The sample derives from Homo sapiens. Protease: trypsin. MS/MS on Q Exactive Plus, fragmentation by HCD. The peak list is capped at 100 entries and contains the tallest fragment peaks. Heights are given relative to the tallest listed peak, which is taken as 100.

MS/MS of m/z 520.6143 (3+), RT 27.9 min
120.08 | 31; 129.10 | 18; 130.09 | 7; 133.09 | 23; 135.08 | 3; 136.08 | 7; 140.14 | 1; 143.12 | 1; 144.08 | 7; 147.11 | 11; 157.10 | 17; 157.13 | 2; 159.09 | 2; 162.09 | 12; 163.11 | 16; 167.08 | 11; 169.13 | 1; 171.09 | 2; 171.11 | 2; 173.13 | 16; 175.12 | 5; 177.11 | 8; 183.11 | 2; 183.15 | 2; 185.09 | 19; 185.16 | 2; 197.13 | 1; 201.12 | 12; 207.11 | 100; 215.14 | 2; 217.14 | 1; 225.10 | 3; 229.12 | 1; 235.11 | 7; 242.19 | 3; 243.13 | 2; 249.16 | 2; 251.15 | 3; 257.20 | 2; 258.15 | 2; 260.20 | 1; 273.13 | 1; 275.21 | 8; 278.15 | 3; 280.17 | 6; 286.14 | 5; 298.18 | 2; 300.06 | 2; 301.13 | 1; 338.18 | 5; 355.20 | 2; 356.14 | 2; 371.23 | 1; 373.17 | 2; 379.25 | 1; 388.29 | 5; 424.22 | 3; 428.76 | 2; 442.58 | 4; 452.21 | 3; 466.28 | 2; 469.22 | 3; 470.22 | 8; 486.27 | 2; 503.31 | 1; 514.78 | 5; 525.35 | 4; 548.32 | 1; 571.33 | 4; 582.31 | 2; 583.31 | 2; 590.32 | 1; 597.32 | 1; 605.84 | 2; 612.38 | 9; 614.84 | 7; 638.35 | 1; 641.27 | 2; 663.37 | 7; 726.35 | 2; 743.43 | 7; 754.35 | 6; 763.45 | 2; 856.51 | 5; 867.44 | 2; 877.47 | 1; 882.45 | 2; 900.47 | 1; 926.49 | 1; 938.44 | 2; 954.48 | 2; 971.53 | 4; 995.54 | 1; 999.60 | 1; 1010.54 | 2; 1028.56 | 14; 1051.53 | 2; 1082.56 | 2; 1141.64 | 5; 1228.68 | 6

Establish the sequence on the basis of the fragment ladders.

The precursor at m/z 520.6143 with charge 3+ has a neutral mass of 1558.821 Da.

y series, C-terminal residue first, counted from water plus a proton (19.018):
y1 147.11: +128.09 = K
y2 275.21: +128.10 = K
y3 388.29: +113.08 = L/I
y4 525.35: +137.06 = H
y5 612.38: +87.03 = S
y6 743.43: +131.05 = M
y7 856.51: +113.08 = L/I
y8 971.53: +115.02 = D
y9 1028.56: +57.03 = G
y10 1141.64: +113.08 = L/I
y11 1228.68: +87.04 = S
MH+ exceeds the last y ion by 331.15, corresponding to an unassigned stretch

These singly charged ions give only part of the sequence: [331.15 Da]SLGDLMSHLKK. Each L may be isoleucine.

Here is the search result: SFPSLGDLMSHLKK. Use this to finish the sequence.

331.15: SFP, 331.153 by calculation
Calculated mass 1558.818 Da; observed 1558.821 Da.

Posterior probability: 99%
Matched peaks: 147.11 is y1, 275.21 is y2, 388.29 is y3, 525.35 is y4, 612.38 is y5, 743.43 is y6, 856.51 is y7, 428.76 is y7++, 971.53 is y8, 486.27 is y8++, 1028.56 is y9, 514.78 is y9++, 1141.64 is y10, 571.33 is y10++, 1228.68 is y11, 614.84 is y11++, 663.37 is y12++, 442.58 is y12+++, 235.11 is b2, 129.10 is y1-H2O, 130.09 is y1-NH3, 257.20 is y2-H2O, 1010.54 is y9-H2O, 605.84 is y11-H2O++, 207.11 is a2, 143.12 is internal-LG-CO, 157.10 is internal-PS-CO, 167.08 is internal-PS-H2O, 171.11 is internal-LG, 173.13 is internal-SL-CO, 183.11 is internal-SL-H2O, 185.09 is internal-PS, 201.12 is internal-SL, 225.10 is internal-SH, 229.12 is internal-DL, 242.19 is internal-LK, 251.15 is internal-HL, 258.15 is internal-SLG, 280.17 is internal-PSL-H2O, 286.14 is internal-LGD, 298.18 is internal-PSL, 338.18 is internal-SHL, 355.20 is internal-PSLG, 356.14 is internal-MSH, 373.17 is internal-SLGD, 379.25 is internal-HLK, 466.28 is internal-SHLK, 469.22 is internal-LMSH, 470.22 is internal-PSLGD, 583.31 is internal-PSLGDL, 120.08 is immonium F